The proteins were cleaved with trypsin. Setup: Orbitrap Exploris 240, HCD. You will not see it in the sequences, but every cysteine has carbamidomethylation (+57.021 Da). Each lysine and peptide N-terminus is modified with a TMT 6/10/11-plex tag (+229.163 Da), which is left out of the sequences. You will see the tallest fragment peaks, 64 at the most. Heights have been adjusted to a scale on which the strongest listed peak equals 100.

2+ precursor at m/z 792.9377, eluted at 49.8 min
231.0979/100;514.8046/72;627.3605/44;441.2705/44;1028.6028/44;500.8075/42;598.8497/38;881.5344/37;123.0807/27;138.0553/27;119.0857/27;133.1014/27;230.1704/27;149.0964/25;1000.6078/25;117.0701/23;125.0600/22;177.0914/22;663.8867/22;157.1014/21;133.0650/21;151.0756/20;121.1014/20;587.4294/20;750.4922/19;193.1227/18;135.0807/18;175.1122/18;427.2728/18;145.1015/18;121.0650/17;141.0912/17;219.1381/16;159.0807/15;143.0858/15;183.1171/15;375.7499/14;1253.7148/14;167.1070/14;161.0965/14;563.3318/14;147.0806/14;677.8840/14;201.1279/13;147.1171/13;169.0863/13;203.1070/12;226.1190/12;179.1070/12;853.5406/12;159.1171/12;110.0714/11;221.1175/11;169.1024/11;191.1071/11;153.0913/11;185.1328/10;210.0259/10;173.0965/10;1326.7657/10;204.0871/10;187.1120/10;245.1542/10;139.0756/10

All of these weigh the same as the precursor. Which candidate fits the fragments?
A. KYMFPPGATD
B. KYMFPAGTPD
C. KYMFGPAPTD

B. Matched b and y ions: 5 for A, 10 for B and 6 for C.

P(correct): 99%
Identified fragments:
231.0979 y2+
587.4294 b1+
750.4922 b2+
881.5344 b3+
1028.6028 b4+
563.3318 b5++
598.8497 b6++
1253.7148 b7+
627.3605 b7++
677.8840 b8++
853.5406 a3+
1000.6078 a4+
226.1190 int PAG
230.1704 whole tag